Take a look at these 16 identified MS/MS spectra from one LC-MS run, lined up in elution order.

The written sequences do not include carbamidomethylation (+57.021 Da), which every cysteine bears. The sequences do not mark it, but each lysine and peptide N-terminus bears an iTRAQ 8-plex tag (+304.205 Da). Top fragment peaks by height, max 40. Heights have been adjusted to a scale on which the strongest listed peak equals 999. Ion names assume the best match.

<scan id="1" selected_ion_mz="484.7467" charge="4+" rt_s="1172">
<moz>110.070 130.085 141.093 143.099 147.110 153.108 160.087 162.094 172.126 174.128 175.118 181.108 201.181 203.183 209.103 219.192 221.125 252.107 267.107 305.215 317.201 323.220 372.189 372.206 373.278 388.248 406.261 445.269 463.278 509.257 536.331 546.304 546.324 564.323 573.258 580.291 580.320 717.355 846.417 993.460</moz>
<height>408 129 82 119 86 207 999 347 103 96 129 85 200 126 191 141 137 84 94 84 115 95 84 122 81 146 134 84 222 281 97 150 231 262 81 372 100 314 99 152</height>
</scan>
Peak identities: 110.070 = immonium H | 175.118 = y1 | 406.261 = b1 | 445.269 = b2-H2O | 463.278 = b2 | 509.257 = y4-CH4SO | 536.331 = a3 | 546.324 = b3-H2O | 564.323 = b3 | 573.258 = y4 | 580.291 = y5-CH4SO | 717.355 = y6-CH4SO | 993.460 = y8-CH4SO
Possible peptides:
* TGTITTFEHAHNM(ox)R	probable
Mods: oxidation on M13 | Calculated mass: 1934.9575 Da | Error: +0.1 ppm | Residues the ladder does not order: I4-A10, H11-M13

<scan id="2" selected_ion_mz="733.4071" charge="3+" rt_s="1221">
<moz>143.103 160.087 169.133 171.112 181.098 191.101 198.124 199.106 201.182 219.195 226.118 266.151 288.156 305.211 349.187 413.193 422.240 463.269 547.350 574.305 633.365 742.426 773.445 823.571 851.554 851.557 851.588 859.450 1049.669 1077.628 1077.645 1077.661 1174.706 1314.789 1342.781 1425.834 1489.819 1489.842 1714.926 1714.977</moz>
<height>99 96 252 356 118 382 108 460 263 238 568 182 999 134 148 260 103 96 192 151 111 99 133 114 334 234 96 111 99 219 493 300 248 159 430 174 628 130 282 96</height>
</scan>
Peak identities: 191.101 = y2 | 288.156 = y3 | 305.211 = cleaved tag | 422.240 = internal-PQPV | 851.557 = b3 | 1077.645 = b5 | 1174.706 = b6 | 1314.789 = a8 | 1342.781 = b8 | 1489.819 = b9 | 1714.926 = b11
Possible peptides:
* GGKPEPPAM(ox)PQPVPTA	confident
Mods: oxidation on M9 | Calculated mass: 2197.2026 Da | Error: -1.4 ppm | Residues the ladder does not order: G1-K3, P4-E5, P7-A8, P10-Q11, P12-V13, T15-A16

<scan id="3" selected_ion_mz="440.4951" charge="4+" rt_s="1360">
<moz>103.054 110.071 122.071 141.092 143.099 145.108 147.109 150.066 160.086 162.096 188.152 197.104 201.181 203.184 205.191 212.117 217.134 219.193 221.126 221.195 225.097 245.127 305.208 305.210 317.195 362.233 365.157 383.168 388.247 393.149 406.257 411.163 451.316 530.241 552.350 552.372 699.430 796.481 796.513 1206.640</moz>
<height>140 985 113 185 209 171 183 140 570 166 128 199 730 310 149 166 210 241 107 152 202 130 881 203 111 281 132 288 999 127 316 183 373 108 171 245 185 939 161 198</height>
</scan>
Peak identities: 110.071 = immonium H | 305.210 = cleaved tag | 406.257 = b1 | 411.163 = internal-GESH | 451.316 = y1 | 552.372 = y2 | 699.430 = y3 | 796.481 = y4 | 1206.640 = y8
Possible peptides:
* TFGESHPFTK	confident
Mods: only the fixed ones | Calculated mass: 1757.9562 Da | Error: -2.8 ppm | Residues the ladder does not order: G3-H6

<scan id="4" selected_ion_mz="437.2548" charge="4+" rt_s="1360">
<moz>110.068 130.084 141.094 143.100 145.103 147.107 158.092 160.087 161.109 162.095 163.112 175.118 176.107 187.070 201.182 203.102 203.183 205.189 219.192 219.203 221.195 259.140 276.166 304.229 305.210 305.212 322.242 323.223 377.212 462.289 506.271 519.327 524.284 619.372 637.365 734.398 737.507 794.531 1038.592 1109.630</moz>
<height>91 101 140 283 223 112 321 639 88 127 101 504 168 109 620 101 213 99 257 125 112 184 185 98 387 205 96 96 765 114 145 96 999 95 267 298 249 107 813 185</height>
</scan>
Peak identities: 158.092 = y1-NH3 | 175.118 = y1 | 187.070 = internal-GE | 203.102 = internal-TT | 259.140 = y2-NH3 | 276.166 = y2 | 305.212 = cleaved tag | 377.212 = y3 | 462.289 = b3²⁺ | 506.271 = y4-H2O | 524.284 = y4 | 637.365 = y5 | 737.507 = b1 | 794.531 = b2 | 1038.592 = b4 | 1109.630 = b5
Possible peptides:
* KGEDALFTTR	confident
Mods: only the fixed ones | Calculated mass: 1744.9933 Da | Error: -1.8 ppm | Residues the ladder does not order: none

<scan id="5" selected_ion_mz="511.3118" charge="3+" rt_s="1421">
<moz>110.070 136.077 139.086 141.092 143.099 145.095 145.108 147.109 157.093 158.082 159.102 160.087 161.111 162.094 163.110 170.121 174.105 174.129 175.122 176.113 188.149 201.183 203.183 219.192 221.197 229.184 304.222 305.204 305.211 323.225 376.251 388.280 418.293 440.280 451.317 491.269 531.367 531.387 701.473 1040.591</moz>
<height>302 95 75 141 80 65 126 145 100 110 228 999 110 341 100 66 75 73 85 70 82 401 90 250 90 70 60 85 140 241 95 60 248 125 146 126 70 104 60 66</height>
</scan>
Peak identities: 110.070 = immonium H | 305.211 = cleaved tag | 418.293 = b1 | 451.317 = y1 | 531.387 = b2 | 701.473 = b4
Possible peptides:
* LLIGADGHK	probable
Mods: only the fixed ones | Calculated mass: 1530.9343 Da | Error: -13.5 ppm | Residues the ladder does not order: I3-G4, A5-H8

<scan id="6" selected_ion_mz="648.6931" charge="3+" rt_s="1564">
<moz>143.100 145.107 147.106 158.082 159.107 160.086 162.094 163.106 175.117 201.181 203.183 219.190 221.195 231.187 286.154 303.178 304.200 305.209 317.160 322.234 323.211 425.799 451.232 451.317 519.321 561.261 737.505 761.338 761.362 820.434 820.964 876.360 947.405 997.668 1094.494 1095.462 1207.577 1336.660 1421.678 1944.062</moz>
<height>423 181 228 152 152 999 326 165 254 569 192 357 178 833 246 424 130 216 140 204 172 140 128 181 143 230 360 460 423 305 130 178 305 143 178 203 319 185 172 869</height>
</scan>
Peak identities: 175.117 = y1 | 286.154 = y2-NH3 | 303.178 = y2 | 305.209 = cleaved tag | 425.799 = b2²⁺ | 561.261 = y4 | 737.505 = b1 | 761.338 = y6 | 876.360 = y7 | 947.405 = y8 | 997.668 = b3 | 1094.494 = y9 | 1207.577 = y10 | 1944.062 = p
Possible peptides:
* KLFADAEEEQR	confident
Mods: only the fixed ones | Calculated mass: 1943.0574 Da | Error: +0.1 ppm | Residues the ladder does not order: A6-E7

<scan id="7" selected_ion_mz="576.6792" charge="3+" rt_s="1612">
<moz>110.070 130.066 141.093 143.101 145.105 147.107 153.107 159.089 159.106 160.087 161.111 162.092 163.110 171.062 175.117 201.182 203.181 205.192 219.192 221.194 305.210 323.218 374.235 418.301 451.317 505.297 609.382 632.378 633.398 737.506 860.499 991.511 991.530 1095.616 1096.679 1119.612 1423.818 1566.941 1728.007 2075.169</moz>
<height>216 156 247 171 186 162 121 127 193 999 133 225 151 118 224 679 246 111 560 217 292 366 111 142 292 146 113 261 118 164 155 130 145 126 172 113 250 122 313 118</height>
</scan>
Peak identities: 175.117 = y1 | 632.378 = y6 | 737.506 = b1 | 860.499 = y8 | 991.530 = y9 | 1096.679 = b4
Possible peptides:
* KMIDAVVTSR	probable
Mods: only the fixed ones | Calculated mass: 1727.0225 Da | Error: -3.9 ppm | Residues the ladder does not order: I3-D4, A5-S9

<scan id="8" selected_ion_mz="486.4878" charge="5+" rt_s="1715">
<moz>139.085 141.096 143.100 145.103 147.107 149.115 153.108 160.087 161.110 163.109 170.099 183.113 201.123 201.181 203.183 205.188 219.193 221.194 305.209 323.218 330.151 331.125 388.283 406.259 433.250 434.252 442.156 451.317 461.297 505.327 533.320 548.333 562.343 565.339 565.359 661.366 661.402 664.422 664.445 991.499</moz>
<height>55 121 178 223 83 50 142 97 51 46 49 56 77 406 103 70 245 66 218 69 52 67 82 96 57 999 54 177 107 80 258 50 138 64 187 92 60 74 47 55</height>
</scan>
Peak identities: 305.209 = cleaved tag | 331.125 = internal-TND | 406.259 = a1 | 434.252 = b1 | 451.317 = y1 | 505.327 = a2 | 533.320 = b2 | 548.333 = y2-NH3 | 565.359 = y2 | 664.422 = y3 | 991.499 = b6
Possible peptides:
* EVQTNDLKEVVNK	confident
Mods: only the fixed ones | Calculated mass: 2427.4101 Da | Error: -3.1 ppm | Residues the ladder does not order: Q3-D6, L7-V10

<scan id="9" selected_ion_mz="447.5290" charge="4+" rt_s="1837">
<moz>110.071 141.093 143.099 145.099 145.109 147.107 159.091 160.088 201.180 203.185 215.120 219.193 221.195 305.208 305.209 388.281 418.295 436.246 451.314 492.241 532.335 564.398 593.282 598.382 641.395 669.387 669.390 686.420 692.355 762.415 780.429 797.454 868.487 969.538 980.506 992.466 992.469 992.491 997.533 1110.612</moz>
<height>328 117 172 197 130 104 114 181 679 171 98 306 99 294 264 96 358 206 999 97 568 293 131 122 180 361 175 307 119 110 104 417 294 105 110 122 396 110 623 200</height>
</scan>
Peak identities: 110.071 = immonium H | 305.209 = cleaved tag | 418.295 = b1 | 451.314 = y1 | 532.335 = b2 | 564.398 = y2 | 641.395 = a3 | 669.390 = b3 | 780.429 = b4-NH3 | 797.454 = b4 | 868.487 = b5 | 969.538 = a6 | 980.506 = b6-NH3 | 997.533 = b6 | 1110.612 = b7
Possible peptides:
* LNHQAELLLK	confident
Mods: only the fixed ones | Calculated mass: 1786.0926 Da | Error: -3.2 ppm | Residues the ladder does not order: none

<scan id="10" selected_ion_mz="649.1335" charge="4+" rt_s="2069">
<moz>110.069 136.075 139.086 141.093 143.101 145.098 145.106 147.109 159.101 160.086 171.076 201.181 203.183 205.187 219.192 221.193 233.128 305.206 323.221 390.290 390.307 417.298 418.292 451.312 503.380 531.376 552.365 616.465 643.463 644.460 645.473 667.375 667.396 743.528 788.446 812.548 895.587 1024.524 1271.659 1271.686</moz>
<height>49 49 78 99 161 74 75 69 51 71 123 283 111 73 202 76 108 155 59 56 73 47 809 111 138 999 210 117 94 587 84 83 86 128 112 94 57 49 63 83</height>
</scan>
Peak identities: 136.075 = immonium Y | 390.307 = a1 | 418.292 = b1 | 451.312 = y1 | 503.380 = a2 | 531.376 = b2 | 552.365 = y2 | 616.465 = a3 | 644.460 = b3 | 667.396 = y3 | 743.528 = b4 | 788.446 = y8²⁺ | 812.548 = b5-H2O | 1024.524 = internal-PYSEKD
Possible peptides:
* LLIVSTSPYSEKDTK	confident
Mods: only the fixed ones | Calculated mass: 2592.5142 Da | Error: -3.6 ppm | Residues the ladder does not order: S5-S7, P8-K12

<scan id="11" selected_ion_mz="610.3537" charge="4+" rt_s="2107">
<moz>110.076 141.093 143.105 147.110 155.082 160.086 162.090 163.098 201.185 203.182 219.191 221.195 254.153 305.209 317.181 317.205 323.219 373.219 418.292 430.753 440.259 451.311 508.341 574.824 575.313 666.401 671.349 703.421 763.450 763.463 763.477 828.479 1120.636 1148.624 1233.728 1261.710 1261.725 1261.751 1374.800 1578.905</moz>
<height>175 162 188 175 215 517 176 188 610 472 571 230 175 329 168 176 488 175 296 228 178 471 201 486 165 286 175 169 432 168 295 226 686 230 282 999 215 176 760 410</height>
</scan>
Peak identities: 430.753 = y6²⁺ | 451.311 = y1 | 508.341 = y2 | 574.824 = b8²⁺ | 666.401 = y4 | 763.463 = y5 | 1120.636 = a8 | 1148.624 = b8 | 1233.728 = a9 | 1261.725 = b9 | 1374.800 = b10 | 1578.905 = b12
Possible peptides:
* GTTRPAPYIIFGPPGTGK	probable
Mods: only the fixed ones | Calculated mass: 2437.3943 Da | Error: -3.5 ppm | Residues the ladder does not order: G1-Y8, F11-G12, G15-T16

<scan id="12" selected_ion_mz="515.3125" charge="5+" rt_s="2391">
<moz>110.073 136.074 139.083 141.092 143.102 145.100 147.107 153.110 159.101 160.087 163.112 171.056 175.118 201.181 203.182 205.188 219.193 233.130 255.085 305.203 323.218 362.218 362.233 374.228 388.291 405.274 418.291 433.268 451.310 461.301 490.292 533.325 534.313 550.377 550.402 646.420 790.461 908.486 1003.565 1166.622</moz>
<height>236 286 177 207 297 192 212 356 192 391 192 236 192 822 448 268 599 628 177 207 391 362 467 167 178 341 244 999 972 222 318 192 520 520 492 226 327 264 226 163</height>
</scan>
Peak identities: 136.074 = immonium Y | 362.233 = b1 | 405.274 = a2 | 433.268 = b2 | 451.310 = y1 | 534.313 = b3 | 550.377 = y2 | 908.486 = b7 | 1003.565 = b14-NH3²⁺
Possible peptides:
* GATPYGGVKLEDLIVK	probable
Mods: only the fixed ones | Calculated mass: 2571.5404 Da | Error: -5.5 ppm | Residues the ladder does not order: P4-G7, V8-I14

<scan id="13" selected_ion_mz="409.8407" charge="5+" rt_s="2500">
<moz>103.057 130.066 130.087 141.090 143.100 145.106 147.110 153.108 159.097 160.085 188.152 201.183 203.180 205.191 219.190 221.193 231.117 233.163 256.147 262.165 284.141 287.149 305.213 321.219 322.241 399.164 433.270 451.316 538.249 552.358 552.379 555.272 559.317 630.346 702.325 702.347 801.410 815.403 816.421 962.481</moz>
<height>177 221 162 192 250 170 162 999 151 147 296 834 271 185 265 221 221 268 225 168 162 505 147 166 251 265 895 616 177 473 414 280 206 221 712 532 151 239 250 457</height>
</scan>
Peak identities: 305.213 = cleaved tag | 433.270 = b1 | 451.316 = y1 | 552.358 = y2
Possible peptides:
* QFLFRPWDVTK	probable
Mods: only the fixed ones | Calculated mass: 2044.1719 Da | Error: -2.4 ppm | Residues the ladder does not order: F2-V9

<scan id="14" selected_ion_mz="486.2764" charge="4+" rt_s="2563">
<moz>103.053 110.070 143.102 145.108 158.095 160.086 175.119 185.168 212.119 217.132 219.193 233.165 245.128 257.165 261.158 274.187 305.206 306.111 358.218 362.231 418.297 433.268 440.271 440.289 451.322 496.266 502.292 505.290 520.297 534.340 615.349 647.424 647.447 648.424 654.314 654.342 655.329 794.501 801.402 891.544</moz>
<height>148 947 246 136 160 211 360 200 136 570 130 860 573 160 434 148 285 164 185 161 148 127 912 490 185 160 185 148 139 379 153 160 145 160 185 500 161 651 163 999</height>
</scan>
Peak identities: 110.070 = immonium H | 158.095 = y1-NH3 | 175.119 = y1 | 274.187 = y2 | 418.297 = b1 | 534.340 = y4 | 647.424 = y5 | 891.544 = y7
Possible peptides:
* LFYADHPFIFLVR	confident
Mods: only the fixed ones | Calculated mass: 1941.0819 Da | Error: -2.8 ppm | Residues the ladder does not order: F2-H6, P7-F8, F10-L11

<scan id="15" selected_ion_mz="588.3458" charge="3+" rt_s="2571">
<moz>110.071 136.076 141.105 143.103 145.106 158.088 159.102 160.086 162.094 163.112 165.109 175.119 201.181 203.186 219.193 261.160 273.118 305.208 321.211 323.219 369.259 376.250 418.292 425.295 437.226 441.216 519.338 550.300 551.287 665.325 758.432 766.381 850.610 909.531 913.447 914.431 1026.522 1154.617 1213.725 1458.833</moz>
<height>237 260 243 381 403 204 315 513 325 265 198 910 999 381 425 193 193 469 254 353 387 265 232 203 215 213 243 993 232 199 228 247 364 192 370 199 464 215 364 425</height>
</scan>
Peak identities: 175.119 = y1 | 273.118 = y2-NH3 | 369.259 = b1²⁺ | 550.300 = y4 | 665.325 = y5 | 766.381 = y6 | 850.610 = b2 | 913.447 = y7 | 1026.522 = y8 | 1213.725 = b5
Possible peptides:
* KLFTDLFDR	confident
Mods: only the fixed ones | Calculated mass: 1762.0239 Da | Error: -4.7 ppm | Residues the ladder does not order: L6-D8

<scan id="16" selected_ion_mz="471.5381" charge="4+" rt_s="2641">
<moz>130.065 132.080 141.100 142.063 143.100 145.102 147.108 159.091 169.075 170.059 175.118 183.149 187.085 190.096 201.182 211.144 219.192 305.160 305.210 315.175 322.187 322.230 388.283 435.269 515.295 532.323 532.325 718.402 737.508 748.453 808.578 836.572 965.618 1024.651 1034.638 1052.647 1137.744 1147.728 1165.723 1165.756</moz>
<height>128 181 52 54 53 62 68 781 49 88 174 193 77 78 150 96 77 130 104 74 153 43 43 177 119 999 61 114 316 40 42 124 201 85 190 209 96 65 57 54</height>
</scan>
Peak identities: 159.091 = immonium W | 175.118 = y1 | 183.149 = internal-PI-CO | 211.144 = internal-PI | 305.160 = y2-NH3 | 305.210 = cleaved tag | 322.187 = y2 | 435.269 = y3 | 515.295 = y4-NH3 | 532.325 = y4 | 718.402 = y5 | 737.508 = b1 | 808.578 = a2 | 836.572 = b2 | 965.618 = b3 | 1024.651 = a4 | 1034.638 = b4-H2O | 1052.647 = b4 | 1137.744 = a5 | 1147.728 = b5-H2O | 1165.756 = b5
Possible peptides:
* KVESLWPIFR	confident
Mods: only the fixed ones | Calculated mass: 1882.1290 Da | Error: -3.0 ppm | Residues the ladder does not order: none

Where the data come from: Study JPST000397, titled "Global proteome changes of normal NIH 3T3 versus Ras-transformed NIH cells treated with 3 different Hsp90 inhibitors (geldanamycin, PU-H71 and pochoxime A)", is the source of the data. In terms of species, the sample is from Mus musculus. Recorded for this sample: material: cultured fibroblast cells; time: 24 h treatment; medium: DMEM with 10% fetal bovine serum; mixed in run: normal NIH-3T3 and Ras-transformed NIH-3T3 cells treated with vehicle (DMSO), geldanamycin, PU-H71 or pochoxime A. Digestion protease: trypsin. Spectra from TripleTOF 5600.